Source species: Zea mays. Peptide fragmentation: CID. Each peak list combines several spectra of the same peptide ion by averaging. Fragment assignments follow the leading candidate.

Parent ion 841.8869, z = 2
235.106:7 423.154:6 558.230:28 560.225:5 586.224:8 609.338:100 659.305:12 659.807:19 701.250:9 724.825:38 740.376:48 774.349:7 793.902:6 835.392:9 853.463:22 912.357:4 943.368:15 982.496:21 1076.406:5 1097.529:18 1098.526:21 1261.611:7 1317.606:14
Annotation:
* 609.338 = y5
* 740.376 = y6 +M
* 853.463 = y7 +L
* 982.496 = y8 +E
* 1097.529 = y9 +D
* 1317.606 = y11 +GY
* 659.305 = y11^2
* 724.825 = y12^2 +M
* 235.106 = b2 +YA
* 586.224 = b5 +MGY
* 701.250 = b6 +D
* 943.368 = b8 +EL
* 558.230 = a5
* 1098.526 = y9 iso1
Peptide candidates: {"YAMGYDELMPLSHR": "very high"}
Mods: none | Monoisotopic mass: 1681.7592 Da | Matched intensity: 84% | Backbone bonds with an ion: 7 of 13 | Stretches of unproven order: Y1-A2, G4-Y5, P10-R14